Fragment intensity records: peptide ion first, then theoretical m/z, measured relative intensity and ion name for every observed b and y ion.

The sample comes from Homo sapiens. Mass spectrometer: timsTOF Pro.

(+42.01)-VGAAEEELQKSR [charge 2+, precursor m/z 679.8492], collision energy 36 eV
341.182 94 b4
470.225 86 b5
518.305 77 y4
599.267 94 b6
631.389 99 y5
760.431 100 y6
969.452 66 b9

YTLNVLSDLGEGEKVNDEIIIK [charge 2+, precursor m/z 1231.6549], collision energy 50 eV
373.281 66 y3
486.365 92 y4
492.245 31 b4
591.314 43 b5
615.408 71 y5
704.398 100 b6
730.435 8 y6
791.430 49 b7
844.477 61 y7
906.457 56 b8
943.546 56 y8
1019.541 77 b9
1076.562 34 b10
1200.683 74 y10
1205.605 92 b11
1257.705 84 y11
1262.626 47 b12
1443.769 59 y13

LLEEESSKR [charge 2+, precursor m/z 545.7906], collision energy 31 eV
303.214 73 y2
390.246 44 y3
477.278 84 y4
606.321 48 y5
735.363 70 y6
864.406 100 y7
977.490 52 y8